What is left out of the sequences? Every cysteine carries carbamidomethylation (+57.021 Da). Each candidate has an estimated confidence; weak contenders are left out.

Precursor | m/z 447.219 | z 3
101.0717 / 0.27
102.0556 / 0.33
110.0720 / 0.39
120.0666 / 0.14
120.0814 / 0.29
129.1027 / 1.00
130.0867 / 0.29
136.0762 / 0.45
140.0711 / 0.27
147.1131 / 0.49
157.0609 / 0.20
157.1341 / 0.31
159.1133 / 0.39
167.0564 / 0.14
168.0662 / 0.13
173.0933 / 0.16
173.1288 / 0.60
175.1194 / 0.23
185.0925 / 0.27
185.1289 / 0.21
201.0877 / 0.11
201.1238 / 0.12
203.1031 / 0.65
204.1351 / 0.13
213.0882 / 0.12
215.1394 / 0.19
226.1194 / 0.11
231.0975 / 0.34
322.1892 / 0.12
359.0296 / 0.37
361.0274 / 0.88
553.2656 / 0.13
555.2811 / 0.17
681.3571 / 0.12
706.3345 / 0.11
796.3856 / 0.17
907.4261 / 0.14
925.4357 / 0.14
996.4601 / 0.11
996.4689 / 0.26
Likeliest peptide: TELAEDKENYK
Est. probability: 99%
Mods: none
Elemental formula: C57H90N14O23
Calculated monoisotopic mass: 1338.6303 Da
Matched intensity: 42%
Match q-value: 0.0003
Protein: Heat shock protein HSP 90-alpha (Hsp90aa1, P07901)
Species: Mus musculus
Neutral mass: 1338.635 Da
Peptide ends: one end was not made by the enzyme
Residues the ladder does not order: T1-E2, E8-Y10
Labelled peaks: 102.06 = imm E | 129.10 = y1-H2O | 130.09 = y1-NH3 | 136.08 = imm Y | 147.11 = y1 | 203.10 = a2 | 213.09 = b2-H2O | 231.10 = b2 | 553.27 = y4 | 555.28 = y9^2+ | 681.36 = y5 | 796.39 = y6 | 907.43 = y7-H2O | 925.44 = y7 | 996.46 = y8

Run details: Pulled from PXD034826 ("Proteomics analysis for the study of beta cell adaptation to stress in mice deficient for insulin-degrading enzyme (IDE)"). The analysed material came from Mus musculus. The study asks how deficiency of insulin-degrading enzyme (IDE) affects protein homeostasis and the unfolded protein response in pancreatic beta cells. Islets from three IDE knockout and three wild-type non-obese diabetic (NOD) mice were compared by label-free proteomics, each sample injected three times. The digest was prepared with trypsin. MS/MS acquired on timsTOF. Fragments with a clear isotope pattern were recalculated as singly charged ions.